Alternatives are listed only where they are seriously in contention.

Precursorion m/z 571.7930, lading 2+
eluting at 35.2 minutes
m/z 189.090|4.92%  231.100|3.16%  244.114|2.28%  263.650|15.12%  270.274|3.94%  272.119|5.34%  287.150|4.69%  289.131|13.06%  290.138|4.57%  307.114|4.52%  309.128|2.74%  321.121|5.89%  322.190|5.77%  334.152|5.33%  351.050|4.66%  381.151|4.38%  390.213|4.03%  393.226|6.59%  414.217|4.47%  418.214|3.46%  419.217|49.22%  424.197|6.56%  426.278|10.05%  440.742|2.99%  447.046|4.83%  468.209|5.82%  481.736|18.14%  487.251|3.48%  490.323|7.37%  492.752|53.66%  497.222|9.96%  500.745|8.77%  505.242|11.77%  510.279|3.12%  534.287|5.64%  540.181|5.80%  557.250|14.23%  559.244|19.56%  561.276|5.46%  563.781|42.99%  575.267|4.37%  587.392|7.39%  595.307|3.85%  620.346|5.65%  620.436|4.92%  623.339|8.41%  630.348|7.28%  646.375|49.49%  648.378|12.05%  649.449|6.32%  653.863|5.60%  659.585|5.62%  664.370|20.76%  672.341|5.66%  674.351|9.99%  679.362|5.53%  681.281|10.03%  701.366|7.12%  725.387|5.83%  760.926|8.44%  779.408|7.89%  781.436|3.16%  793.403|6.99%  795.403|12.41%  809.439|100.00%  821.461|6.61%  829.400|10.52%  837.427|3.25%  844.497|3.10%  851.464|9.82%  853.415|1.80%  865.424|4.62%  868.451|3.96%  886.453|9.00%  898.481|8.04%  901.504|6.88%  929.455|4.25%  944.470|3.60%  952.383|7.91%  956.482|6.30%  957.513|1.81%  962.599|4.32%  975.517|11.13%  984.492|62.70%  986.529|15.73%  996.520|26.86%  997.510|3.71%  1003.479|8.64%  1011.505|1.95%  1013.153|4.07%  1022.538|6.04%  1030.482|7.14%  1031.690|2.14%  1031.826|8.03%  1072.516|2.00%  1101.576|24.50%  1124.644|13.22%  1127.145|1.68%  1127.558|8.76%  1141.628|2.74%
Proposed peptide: WFYIAS(-18.01)AFR (medium)
Observed mass: 1141.571 Da
Ions assigned: 322.19 = y2+; 393.23 = y3+; 646.38 = y6+; 809.44 = y7+; 334.15 = b2+; 497.22 = b3+

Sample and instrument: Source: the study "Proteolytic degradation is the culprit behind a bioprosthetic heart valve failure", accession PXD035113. Derived from Homo sapiens. The enzyme used for digestion was trypsin. Spectra from maXis.